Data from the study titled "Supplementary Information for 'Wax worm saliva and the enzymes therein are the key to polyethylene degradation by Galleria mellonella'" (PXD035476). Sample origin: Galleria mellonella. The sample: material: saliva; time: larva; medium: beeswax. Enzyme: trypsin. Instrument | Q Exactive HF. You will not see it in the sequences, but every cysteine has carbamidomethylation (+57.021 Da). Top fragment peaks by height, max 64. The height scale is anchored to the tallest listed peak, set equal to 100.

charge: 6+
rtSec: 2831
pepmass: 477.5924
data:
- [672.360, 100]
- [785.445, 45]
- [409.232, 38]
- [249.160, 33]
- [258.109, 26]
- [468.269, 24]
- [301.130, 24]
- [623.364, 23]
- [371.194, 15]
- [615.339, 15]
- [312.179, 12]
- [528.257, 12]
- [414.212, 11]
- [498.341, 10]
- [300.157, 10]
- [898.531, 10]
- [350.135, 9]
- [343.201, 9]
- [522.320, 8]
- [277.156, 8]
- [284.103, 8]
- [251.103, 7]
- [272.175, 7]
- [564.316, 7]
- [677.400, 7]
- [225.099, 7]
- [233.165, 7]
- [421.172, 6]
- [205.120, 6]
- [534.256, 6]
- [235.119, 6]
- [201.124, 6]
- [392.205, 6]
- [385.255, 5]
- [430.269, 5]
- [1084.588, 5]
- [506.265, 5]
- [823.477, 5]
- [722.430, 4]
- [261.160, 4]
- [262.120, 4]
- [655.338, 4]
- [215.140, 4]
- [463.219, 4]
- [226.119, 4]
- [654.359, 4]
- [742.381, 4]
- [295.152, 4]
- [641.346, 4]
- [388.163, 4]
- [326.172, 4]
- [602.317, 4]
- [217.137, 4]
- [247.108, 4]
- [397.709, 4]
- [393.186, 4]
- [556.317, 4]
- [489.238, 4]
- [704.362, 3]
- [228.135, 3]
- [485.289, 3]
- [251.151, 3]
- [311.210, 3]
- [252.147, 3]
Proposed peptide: YHLNIYSHPELGKFPAGITVTLPHR
Confidence: strong
Elemental formula: C134H202N36O34
Error: -2.7 ppm
Bonds covered: 10 of 24
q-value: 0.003
Peak labels: 312.179 is y2 +HR, 409.232 is y3 +P, 205.120 is y3++, 522.320 is y4 +L, 623.364 is y5 +T, 722.430 is y6 +V, 823.477 is y7 +T, 301.130 is b2 +YH, 414.212 is b3 +L, 528.257 is b4 +N, 641.346 is b5 +I, 295.152 is y2-NH3, 392.205 is y3-NH3, 226.119 is PAG internal, 300.157 is ELG internal, 343.201 is AGIT internal, 388.163 is YSH internal